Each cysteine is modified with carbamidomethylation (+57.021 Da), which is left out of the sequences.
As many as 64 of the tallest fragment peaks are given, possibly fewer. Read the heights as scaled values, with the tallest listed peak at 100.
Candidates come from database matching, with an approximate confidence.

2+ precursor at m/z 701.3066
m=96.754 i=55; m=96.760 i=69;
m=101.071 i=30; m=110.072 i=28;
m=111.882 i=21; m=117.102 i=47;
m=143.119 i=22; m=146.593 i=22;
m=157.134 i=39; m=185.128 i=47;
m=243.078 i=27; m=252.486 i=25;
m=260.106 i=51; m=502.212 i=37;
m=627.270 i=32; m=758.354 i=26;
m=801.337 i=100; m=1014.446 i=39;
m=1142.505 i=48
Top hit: VCQNVSSSDYSR - 0.90
Modifications: only the fixed ones
Formula: C55H88N18O23S
Precursor error: -0.3 ppm
Matched intensity: 44%
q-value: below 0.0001
Protein: Importin subunit alpha (TRIADDRAFT_56678, B3RWA3)
Measured neutral mass: 1400.599 Da
Residues whose order the peaks leave open: V1-C2, S8-R12
What each peak is:
101.071  imm Q
260.106  b2
502.212  b4
627.270  y5
801.337  y7
1014.446  y9
1142.505  y10

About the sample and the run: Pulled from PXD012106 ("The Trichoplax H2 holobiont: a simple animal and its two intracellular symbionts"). Sample species: Trichoplax sp. H2. Digestion of the proteins employed trypsin. Peptides were fragmented with HCD and the spectra were recorded on Q Exactive.